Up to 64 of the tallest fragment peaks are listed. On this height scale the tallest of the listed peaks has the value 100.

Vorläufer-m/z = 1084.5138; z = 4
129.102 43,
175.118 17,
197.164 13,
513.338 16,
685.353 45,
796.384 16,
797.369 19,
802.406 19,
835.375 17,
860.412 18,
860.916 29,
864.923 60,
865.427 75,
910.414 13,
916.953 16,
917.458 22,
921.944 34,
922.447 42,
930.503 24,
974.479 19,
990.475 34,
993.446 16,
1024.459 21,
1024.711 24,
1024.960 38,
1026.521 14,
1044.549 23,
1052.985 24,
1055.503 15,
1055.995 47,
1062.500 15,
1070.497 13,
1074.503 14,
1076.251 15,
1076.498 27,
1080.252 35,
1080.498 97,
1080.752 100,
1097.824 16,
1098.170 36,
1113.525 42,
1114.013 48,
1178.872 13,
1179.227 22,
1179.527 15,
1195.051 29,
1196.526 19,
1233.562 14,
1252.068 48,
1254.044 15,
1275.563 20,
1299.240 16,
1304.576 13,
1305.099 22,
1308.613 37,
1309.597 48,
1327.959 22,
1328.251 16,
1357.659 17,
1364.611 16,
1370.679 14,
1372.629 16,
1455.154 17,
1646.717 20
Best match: KILSAC[Carbamidomethyl]EKNPTDAYQLNYDMHNPFDIC[Carbamidomethyl]AASYRPIYR (very likely)
PTMs: carbamidomethylation on C6 and carbamidomethylation on C27
Chemical formula: C191H288N52O58S3
Neutral mass: 4334.026 Da
Fragment matches: 175.118 y1 | 513.338 b5 | 685.353 y11 2+ | 796.384 b14 2+ | 802.406 b7 | 860.412 b15 2+ | 860.916 b15 2+ M+1 | 864.923 y14 2+ | 865.427 y14 2+ M+1 | 916.953 b16 2+ | 917.458 b16 2+ M+1 | 921.944 y15 2+ | 922.447 y15 2+ M+1 | 930.503 b8 | 990.475 y16 2+ | 993.446 y24 3+ | 1026.521 b9-H2O | 1044.549 b9 | 1055.503 b18 2+ | 1055.995 y17 2+ | 1080.252 prec-NH3 4+ | 1080.498 b27 3+ | 1097.824 y27 3+ | 1113.525 y18 2+ | 1195.051 y19 2+ | 1252.068 y20 2+ | 1308.613 y21 2+ | 1357.659 b12 | 1372.629 y22 2+ | 1646.717 b28-H2O 2+

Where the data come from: The sample under study is from Homo sapiens. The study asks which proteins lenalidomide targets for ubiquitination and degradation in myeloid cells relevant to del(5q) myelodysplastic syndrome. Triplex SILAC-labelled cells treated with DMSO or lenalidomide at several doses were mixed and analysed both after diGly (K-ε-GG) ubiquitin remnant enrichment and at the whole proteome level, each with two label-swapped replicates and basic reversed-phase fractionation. Conditions of this sample: extract: whole proteome; method: triplex SILAC (light/medium/heavy), basic reversed-phase fractionation, Q Exactive; silac mix: light lenalidomide 1 uM, medium lenalidomide 10 uM, heavy DMSO; fraction: 21. Protein digestion was performed with trypsin. Fragment ions were generated by HCD.